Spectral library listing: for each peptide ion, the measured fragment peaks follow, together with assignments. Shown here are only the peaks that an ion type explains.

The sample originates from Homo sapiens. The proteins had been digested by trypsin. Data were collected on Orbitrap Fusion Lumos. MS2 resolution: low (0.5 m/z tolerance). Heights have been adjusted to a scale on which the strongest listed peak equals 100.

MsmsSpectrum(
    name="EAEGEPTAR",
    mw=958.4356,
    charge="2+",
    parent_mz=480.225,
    MZ=np.array([175.03,183.00,201.10,229.04,696.08,714.17,715.14]),
    rel=np.array([16,11,100,9,5,11,5]),
    label=["y(1)","b(2)-H2O","b(2)","y(2)-NH3","b(7)-H2O","b(7)","b(7) isotope"]
)
P(correct): 0.95

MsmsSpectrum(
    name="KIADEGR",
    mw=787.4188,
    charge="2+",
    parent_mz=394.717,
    MZ=np.array([175.08,232.03,361.09,476.09,547.16,548.14,660.18,661.17]),
    rel=np.array([61,23,56,14,61,17,100,35]),
    label=["y(1)","y(2)","y(3)","y(4)","y(5)","y(5) isotope","y(6)","y(6) isotope"]
)
P(correct): 0.99

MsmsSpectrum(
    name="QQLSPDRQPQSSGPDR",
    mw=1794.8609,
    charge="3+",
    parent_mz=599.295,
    MZ=np.array([129.04,175.04,239.12,240.07,353.10,440.18,444.09,468.35,514.03,531.19,564.15,580.94,593.46,618.20,661.49,670.36,713.60,770.32]),
    rel=np.array([48,32,24,29,28,18,19,17,16,22,22,17,55,28,21,100,47,89]),
    label=["b(2)^2","y(1)","b(2)-H2O","b(2)-NH3","b(3)-NH3","b(4)-NH3","y(4)","b(8)-H2O^2","y(14)^3 or y(5)-NH3","y(5)","y(10)^2","b(10)-H2O^2","prec-H2O^3","y(6)","y(12)-H2O^2","y(12)^2","y(13)^2","y(14)^2"]
)
P(correct): 0.99

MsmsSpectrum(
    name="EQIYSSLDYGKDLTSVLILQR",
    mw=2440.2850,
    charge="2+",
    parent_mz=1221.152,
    MZ=np.array([136.01,174.95,240.01,258.09,286.01,303.05,353.15,371.01,416.17,516.19,529.18,642.20,828.39,929.39,1036.34,1042.38,1043.53,1157.45,1342.58,1343.63]),
    rel=np.array([20,33,46,100,13,10,28,29,18,13,20,19,18,21,18,32,15,32,46,15]),
    label=["imm(Y)","y(1)","b(2)-H2O","b(2)","y(2)-NH3","y(2)","b(3)-H2O","b(3)","y(3)","b(4)-H2O","y(4)","y(5)","y(7)","y(8)","y(18)^2","y(9)","y(9) isotope","y(10)","y(12)","y(12) isotope"]
)
P(correct): 0.99